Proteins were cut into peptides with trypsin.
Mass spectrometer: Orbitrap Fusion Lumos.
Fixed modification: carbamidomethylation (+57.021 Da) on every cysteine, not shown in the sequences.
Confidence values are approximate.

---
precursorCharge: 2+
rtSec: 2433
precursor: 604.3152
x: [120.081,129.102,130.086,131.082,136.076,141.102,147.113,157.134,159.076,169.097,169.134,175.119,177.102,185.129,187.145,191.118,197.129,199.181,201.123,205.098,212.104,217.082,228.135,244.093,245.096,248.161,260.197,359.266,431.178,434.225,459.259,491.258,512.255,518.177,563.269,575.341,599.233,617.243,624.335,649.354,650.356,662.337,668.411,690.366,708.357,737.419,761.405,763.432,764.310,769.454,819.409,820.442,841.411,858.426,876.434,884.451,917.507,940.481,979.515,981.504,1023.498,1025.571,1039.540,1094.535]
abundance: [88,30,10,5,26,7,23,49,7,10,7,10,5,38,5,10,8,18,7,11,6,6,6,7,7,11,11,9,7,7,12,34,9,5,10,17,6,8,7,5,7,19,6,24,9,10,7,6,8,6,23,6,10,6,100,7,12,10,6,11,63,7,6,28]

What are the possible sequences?
LAFGEDSEVIK
Assignment confidence: near certain

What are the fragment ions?
147.113 = y1 | 260.197 = y2 | 359.266 = y3 | 575.341 = y5 | 690.366 = y6 | 819.409 = y7 | 876.434 = y8 | 1023.498 = y9 | 512.255 = y9^2 | 1094.535 = y10 | 185.129 = b2 | 129.102 = y1-H2O | 130.086 = y1-NH3 | 858.426 = y8-H2O | 157.134 = a2 | 177.102 = internal FG-CO | 205.098 = internal FG | 217.082 = internal SE | 431.178 = internal DSEV | 120.081 = imm F

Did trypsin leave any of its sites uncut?
It has none.

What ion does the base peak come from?
Ion: y8. m/z: 876.434. Corresponds to the last 8 residues (GEDSEVIK), charge 1+.

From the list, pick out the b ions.
b2.